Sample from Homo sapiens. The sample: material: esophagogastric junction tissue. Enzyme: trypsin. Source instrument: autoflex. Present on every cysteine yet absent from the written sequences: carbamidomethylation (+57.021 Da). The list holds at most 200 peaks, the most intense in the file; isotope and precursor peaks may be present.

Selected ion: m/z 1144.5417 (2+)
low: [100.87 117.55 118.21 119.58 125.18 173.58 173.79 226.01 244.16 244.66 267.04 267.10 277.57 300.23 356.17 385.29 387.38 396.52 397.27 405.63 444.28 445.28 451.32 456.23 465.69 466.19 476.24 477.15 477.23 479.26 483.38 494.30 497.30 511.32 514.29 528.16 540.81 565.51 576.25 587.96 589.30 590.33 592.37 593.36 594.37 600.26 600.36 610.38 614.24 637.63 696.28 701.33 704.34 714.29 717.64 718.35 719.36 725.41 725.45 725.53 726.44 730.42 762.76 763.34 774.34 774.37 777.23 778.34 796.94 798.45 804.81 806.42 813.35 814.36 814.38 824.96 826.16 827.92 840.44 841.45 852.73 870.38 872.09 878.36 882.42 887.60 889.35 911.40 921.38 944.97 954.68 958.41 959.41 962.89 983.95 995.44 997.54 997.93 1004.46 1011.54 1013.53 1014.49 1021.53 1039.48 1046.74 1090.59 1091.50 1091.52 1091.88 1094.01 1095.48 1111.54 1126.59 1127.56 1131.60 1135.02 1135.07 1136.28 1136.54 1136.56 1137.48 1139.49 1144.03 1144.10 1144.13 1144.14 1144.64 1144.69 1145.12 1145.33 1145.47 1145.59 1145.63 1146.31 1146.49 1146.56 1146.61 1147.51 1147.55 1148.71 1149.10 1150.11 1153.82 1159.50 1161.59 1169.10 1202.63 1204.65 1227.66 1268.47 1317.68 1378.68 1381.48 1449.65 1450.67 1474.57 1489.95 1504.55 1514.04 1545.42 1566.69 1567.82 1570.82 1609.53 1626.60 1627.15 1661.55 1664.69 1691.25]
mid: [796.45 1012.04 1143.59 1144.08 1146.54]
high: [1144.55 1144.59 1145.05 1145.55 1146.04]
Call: EEGPAETVGSEASDTVEGVLPSK
P(correct): 0.90
Modifications: none
Molecular formula: C95H154N24O41
Monoisotopic mass: 2287.0703 Da
Mass error: -0.6 ppm
Explained intensity: 12%
Source protein: Death-inducer obliterator 1 (DIDO1, Q9BTC0)
Protein's organism: Homo sapiens
Precursor neutral mass: 2287.069 Da
Assignments:
ion	m/z
y4	444.28
y6	600.36
y11	1131.60
y12	1202.63
b7	714.29
b8	813.35
b9	870.38
y14-NH3^2	701.33
b5-H2O	466.19
b7-H2O	696.28
b12-H2O	1139.49
precursor^2	1144.55